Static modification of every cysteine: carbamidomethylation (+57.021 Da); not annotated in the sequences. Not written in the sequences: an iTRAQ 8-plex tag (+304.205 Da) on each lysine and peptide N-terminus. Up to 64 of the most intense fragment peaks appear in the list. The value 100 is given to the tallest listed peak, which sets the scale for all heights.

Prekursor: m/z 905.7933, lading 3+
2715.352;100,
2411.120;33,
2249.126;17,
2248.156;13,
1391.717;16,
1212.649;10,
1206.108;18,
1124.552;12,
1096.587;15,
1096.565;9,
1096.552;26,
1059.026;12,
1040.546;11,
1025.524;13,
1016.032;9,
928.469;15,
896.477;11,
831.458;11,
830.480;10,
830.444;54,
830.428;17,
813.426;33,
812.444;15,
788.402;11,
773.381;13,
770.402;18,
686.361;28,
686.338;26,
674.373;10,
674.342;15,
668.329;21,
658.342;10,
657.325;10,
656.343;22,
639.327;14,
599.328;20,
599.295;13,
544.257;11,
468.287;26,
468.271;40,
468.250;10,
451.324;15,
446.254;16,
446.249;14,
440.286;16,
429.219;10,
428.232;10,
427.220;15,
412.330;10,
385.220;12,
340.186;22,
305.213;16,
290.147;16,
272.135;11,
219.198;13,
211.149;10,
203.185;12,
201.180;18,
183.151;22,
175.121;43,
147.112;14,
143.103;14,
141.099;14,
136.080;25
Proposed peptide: YMSPIEAVEYGIIDGVIDRDR (almost certain, 99%)
Modified residues: only the fixed ones
Elemental formula: C113[13C]7H191N30[15N]O38S
Monoisotopic mass: 2714.3892 Da
Bond coverage: 11 of 20
Observed mass: 2714.358 Da
What each peak is:
2715.352;100 ?,
2411.120;33 ?,
2249.126;17 ?,
2248.156;13 y20,
1391.717;16 y12,
1212.649;10 ?,
1206.108;18 ?,
1124.552;12 y20²⁺,
1096.587;15 ?,
1096.565;9 b7,
1096.552;26 ?,
1059.026;12 ?,
1040.546;11 y9-H2O,
1025.524;13 b6,
1016.032;9 ?,
928.469;15 ?,
896.477;11 b5,
831.458;11 ?,
830.480;10 ?,
830.444;54 y7,
830.428;17 ?,
813.426;33 y7-NH3,
812.444;15 y7-H2O,
788.402;11 ?,
773.381;13 ?,
770.402;18 ?,
686.361;28 ?,
686.338;26 b3,
674.373;10 ?,
674.342;15 ?,
668.329;21 b3-H2O,
658.342;10 a3,
657.325;10 y5-NH3,
656.343;22 y5-H2O,
639.327;14 ?,
599.328;20 b2,
599.295;13 ?,
544.257;11 y4-NH3,
468.287;26 ?,
468.271;40 b1,
468.250;10 ?,
451.324;15 ?,
446.254;16 ?,
446.249;14 y3,
440.286;16 a1,
429.219;10 y3-NH3,
428.232;10 y3-H2O,
427.220;15 int(SPIE),
412.330;10 ?,
385.220;12 int(IDR),
340.186;22 int(PIE),
305.213;16 whole tag,
290.147;16 y2,
272.135;11 y2-H2O,
219.198;13 ?,
211.149;10 ?,
203.185;12 ?,
201.180;18 ?,
183.151;22 ?,
175.121;43 y1,
147.112;14 ?,
143.103;14 ?,
141.099;14 ?,
136.080;25 ?

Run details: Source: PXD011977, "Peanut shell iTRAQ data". Material from Arachis hypogaea was analysed. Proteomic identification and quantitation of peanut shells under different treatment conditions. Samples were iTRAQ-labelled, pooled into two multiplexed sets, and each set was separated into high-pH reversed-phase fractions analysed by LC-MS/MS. The sample: run type: fraction series; material: shell; extract: high-pH reversed-phase peptide fraction; itraq channels: mixed treatment conditions. Protein cleavage by trypsin. MS instrument: TripleTOF 5600.